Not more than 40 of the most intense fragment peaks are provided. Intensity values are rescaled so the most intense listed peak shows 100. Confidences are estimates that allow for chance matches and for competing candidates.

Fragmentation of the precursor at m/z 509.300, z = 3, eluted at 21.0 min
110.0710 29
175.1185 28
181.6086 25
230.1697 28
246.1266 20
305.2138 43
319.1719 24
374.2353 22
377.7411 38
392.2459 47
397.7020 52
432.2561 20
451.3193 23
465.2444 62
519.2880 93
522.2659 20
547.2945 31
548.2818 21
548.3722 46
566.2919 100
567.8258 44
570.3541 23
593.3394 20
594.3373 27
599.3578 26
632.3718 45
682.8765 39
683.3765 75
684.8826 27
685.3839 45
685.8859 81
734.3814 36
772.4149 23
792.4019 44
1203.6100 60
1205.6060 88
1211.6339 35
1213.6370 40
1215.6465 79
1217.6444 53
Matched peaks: -
Proposed sequence: no peptide assigned

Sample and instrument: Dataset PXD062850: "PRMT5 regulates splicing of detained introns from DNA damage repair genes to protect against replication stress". Source species: Homo sapiens. Sample details: material: Merkel cell carcinoma cells. The protease here was trypsin. Peptides were fragmented with HCD and the spectra were recorded on Orbitrap Eclipse.